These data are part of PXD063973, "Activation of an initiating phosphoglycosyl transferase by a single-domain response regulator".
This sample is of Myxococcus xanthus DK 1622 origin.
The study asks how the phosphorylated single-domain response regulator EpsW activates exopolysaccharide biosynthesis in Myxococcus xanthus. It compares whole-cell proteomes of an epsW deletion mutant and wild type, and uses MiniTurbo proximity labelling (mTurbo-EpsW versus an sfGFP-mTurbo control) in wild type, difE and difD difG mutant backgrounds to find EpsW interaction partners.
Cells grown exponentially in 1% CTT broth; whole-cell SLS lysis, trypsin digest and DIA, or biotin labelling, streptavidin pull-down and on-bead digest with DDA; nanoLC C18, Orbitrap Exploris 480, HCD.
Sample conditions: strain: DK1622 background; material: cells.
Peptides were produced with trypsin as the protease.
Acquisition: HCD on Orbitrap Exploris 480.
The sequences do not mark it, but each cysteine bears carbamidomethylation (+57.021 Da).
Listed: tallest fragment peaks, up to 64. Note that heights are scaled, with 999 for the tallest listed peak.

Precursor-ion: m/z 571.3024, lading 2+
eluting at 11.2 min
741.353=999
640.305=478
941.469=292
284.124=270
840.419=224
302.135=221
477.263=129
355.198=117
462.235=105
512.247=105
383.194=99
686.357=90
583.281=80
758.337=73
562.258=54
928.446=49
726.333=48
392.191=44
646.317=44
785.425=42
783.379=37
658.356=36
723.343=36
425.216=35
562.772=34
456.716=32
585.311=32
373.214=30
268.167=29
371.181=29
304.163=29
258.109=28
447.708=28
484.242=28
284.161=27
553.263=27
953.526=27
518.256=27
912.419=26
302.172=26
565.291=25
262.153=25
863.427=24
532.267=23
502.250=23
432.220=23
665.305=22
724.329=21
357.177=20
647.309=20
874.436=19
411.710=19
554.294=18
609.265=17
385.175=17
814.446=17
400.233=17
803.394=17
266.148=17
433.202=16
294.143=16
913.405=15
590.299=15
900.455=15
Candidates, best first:
- STPAVTGGAGPAR, 90%
Mods: none
Calculated mass: 1140.5887 Da
Mass error: +1.3 ppm
Matched intensity: 8%
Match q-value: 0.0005
Organism: Myxococcus xanthus
Observed mass: 1140.590 Da
Stretches of unproven order: S1-T2, P3-A4, G7-A9, G10-R13
Annotated peaks: 357.177 = b4, 400.233 = y4, 477.263 = y11^2+, 585.311 = y7, 686.357 = y8, 785.425 = y9, 953.526 = y11
Likely also present: AETVTGASYSR, 2+, precursor 571.28. Ions: 262.153 = y2, 302.135 = b3, 425.216 = y3, 502.250 = b5, 512.247 = y4, 583.281 = y5, 640.305 = y6, 741.353 = y7, 840.419 = y8, 941.469 = y9